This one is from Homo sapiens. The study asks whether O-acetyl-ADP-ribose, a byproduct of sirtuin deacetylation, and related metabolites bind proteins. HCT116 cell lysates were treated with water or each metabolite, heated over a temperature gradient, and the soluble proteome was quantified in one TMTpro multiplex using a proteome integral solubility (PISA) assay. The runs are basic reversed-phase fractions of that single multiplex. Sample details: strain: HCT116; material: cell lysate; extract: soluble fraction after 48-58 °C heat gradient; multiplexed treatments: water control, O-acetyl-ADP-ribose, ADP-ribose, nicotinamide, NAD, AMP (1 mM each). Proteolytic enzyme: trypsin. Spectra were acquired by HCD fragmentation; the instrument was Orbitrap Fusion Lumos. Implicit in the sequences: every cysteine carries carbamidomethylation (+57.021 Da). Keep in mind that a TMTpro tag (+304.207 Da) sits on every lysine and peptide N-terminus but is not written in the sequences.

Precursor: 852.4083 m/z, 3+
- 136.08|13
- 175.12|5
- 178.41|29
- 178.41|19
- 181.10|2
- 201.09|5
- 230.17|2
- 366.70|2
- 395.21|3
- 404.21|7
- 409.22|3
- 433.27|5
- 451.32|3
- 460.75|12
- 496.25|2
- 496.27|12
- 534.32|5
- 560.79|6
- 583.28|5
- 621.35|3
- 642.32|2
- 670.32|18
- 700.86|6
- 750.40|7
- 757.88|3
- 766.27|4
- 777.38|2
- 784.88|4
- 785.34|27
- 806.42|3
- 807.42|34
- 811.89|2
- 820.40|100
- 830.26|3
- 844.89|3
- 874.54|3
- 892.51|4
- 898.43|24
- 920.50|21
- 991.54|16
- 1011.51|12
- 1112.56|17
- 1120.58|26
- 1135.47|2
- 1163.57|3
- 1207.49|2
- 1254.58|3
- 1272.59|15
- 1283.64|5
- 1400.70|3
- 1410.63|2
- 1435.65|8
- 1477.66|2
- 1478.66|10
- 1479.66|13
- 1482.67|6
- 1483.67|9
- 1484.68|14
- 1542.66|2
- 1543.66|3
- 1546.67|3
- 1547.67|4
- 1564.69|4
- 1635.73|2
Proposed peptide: QTSEGLAEYCTLIDSSSSFR
Probability correct: 90%
Modified residues: only the fixed ones
Formula: C102[13C]7H172N26[15N]2O40S
Theoretical neutral mass: 2554.2182 Da
Precursor error: -5.9 ppm
Source protein: Rap guanine nucleotide exchange factor 1 (RAPGEF1, Q13905)
Protein positions: 949-968
Taxon: Homo sapiens
Observed mass: 2554.203 Da
Matched peaks:
- immonium Y, 136.08
- y1, 175.12
- internal AE, 201.09
- y3, 409.22
- b1, 433.27
- y4, 496.25
- b2, 534.32
- y5, 583.28
- b3, 621.35
- y6, 670.32
- b4, 750.40
- y7, 785.34
- b5, 807.42
- a6, 892.51
- y8, 898.43
- b6, 920.50
- b7, 991.54
- y9, 1011.51
- y10, 1112.56
- b8, 1120.58
- y11-H2O, 1254.58
- y11, 1272.59
- b9, 1283.64
- y12, 1435.65
- y13-H2O, 1546.67
- y13-NH3, 1547.67
- y13, 1564.69
- y14, 1635.73